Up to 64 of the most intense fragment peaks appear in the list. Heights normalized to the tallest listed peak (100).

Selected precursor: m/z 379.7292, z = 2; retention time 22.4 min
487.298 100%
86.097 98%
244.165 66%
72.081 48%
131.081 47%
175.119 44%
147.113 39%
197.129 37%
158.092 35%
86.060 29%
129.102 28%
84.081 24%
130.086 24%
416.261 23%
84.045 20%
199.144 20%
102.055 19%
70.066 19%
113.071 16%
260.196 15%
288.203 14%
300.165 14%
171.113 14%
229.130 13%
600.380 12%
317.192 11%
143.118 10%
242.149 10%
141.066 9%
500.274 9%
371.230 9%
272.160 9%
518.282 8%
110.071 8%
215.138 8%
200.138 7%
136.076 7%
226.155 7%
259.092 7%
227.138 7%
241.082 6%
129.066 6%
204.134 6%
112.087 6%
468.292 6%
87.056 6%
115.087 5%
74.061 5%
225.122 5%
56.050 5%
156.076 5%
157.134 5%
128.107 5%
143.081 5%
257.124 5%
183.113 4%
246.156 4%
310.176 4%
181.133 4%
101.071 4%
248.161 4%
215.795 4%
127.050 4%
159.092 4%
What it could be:
* (+57.02)-TLAVAAR (confidence 85%)
PTMs: carbamidomethylation on the N-terminus
Calculated mass: 757.4446 Da
Precursor mass error: -1.0 ppm
Organism: Homo sapiens
Observed mass: 757.444 Da
Matched peaks:
175.119  y1+
246.156  y2+
317.192  y3+
416.261  y4+
487.298  y5+
600.380  y6+
272.160  b2+
158.092  y1-NH3+
229.130  y2-NH3+
300.165  y3-NH3+
131.081  a1+
244.165  a2+
115.087  int. AA-CO
143.081  int. AA
143.118  int. AV-CO
171.113  int. AV
242.149  int. AVA
72.081  imm. V
74.061  imm. T
86.097  imm. L/I
112.087  imm. R-NH3

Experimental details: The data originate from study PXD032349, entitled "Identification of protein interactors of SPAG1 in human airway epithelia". The sample was prepared from Homo sapiens. Protease: trypsin. Data were collected with HCD fragmentation on Q Exactive HF.